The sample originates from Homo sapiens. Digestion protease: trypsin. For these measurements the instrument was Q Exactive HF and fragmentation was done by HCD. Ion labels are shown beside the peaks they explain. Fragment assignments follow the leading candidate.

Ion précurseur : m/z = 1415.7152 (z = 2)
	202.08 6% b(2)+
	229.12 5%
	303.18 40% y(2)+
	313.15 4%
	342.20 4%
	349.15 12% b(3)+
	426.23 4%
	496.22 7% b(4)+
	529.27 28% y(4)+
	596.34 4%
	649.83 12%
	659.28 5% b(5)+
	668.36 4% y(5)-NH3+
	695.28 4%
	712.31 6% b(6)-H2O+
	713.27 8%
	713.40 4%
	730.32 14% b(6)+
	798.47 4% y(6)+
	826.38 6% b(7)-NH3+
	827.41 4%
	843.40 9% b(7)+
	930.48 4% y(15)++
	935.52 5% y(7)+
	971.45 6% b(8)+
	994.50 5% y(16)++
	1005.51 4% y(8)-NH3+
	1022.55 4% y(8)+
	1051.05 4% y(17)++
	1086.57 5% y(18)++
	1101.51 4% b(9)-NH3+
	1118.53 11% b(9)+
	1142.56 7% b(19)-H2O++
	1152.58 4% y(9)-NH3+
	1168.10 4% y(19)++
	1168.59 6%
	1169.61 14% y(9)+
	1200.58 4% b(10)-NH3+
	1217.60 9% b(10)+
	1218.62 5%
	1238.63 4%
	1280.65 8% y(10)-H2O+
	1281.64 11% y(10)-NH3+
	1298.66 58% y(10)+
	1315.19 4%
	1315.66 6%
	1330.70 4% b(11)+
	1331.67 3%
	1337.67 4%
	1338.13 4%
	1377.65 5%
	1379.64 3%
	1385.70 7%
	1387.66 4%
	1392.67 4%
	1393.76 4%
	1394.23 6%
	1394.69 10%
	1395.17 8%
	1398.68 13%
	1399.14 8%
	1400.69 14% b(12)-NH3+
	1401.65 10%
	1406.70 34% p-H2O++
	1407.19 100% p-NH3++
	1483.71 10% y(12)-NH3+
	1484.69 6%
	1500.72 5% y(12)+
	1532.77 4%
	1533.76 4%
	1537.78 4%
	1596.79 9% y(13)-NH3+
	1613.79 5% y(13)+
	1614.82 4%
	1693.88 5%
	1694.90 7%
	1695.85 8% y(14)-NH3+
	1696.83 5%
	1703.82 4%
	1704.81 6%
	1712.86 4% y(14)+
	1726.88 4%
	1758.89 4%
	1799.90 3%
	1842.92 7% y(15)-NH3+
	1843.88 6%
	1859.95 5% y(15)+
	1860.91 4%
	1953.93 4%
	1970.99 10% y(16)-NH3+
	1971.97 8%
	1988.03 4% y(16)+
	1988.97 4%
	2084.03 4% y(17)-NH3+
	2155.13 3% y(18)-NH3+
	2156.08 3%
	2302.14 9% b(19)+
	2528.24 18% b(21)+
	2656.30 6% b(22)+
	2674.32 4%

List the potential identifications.
SNFFYAIQFVLSDEFSHLRPEQR (prob. 99%)

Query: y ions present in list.
y2, y4, y6, y7, y8, y9, y10, y12, y13, y14, y15, y16, y17, y18 and y19.

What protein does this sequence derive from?
Structural maintenance of chromosomes protein 3 (SMC3, Q9UQE7), residues 39 to 61.

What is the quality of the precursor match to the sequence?
From the calculated m/z, 1415.7010, an error of +10.0 ppm follows.

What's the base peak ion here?
m/z 1407.19 is due to p-NH3++, that is, the whole peptide after loss of ammonia.